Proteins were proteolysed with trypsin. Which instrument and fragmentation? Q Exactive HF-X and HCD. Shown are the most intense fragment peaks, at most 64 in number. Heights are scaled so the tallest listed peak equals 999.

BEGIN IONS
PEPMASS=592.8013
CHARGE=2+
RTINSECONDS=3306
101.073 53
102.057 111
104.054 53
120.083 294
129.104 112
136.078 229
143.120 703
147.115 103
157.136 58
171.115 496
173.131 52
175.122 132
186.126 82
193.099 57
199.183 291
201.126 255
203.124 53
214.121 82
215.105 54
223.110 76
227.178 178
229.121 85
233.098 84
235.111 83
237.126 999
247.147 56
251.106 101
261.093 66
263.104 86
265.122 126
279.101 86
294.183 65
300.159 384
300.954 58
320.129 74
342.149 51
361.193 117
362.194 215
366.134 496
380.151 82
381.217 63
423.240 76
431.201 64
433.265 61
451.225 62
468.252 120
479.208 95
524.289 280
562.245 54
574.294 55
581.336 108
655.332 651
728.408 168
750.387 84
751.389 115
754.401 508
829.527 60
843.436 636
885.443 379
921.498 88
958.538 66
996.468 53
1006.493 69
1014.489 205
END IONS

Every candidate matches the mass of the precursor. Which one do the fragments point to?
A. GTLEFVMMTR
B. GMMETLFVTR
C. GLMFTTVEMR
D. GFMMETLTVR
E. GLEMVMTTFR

E, i.e. GLEMVMTTFR. Totals of matched b and y ions: 1 for A, 1 for B, 4 for C, 1 for D and 10 for E.

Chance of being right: 99%
Fragment annotation: {"102.057": "immonium E", "104.054": "immonium M", "120.083": "immonium F", "143.120": "a2", "171.115": "b2", "175.122": "y1", "300.159": "b3", "423.240": "y3", "431.201": "b4", "524.289": "y4", "655.332": "y5", "754.401": "y6", "885.443": "y7", "996.468": "y8-H2O", "1014.489": "y8"}